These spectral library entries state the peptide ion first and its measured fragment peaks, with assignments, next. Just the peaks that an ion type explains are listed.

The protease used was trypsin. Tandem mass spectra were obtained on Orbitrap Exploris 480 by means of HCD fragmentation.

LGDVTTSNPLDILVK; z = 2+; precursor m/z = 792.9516
147.114[13%][y1] 171.114[6%][b2] 246.182[10%][y2] 272.127[7%][internal GDV] 286.142[100%][b3]
326.173[7%][internal PLD] 357.216[46%][a4] 359.266[17%][y3] 373.176[7%][internal GDVT] 385.212[13%][b4]
439.258[5%][internal PLDI] 458.263[6%][a5] 468.248[9%][b5-18] 472.351[21%][y4] 486.261[10%][b5]
552.341[6%][internal PLDIL] 569.292[6%][b6-18] 587.387[9%][y5] 651.413[6%][internal PLDILV] 771.361[5%][b8-17]
788.381[4%][b8] 797.519[67%][y7] 911.562[30%][y8] 998.593[49%][y9] 1099.643[61%][y10]
1113.554[5%][b11] 1182.682[4%][y11-18] 1200.693[91%][y11] 1299.761[8%][y12]
Reliability: high

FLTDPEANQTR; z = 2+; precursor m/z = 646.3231
101.072[23%][imm. Q] 102.056[17%][imm. E] 120.081[30%][imm. F] 175.120[7%][y1] 233.166[60%][a2]
261.162[27%][b2] 362.210[7%][b3] 408.206[36%][y7^2] 589.308[13%][y5] 637.314[13%][parent-18^2]
815.405[100%][y7] 930.433[20%][y8] 1031.480[47%][y9]
Reliability: high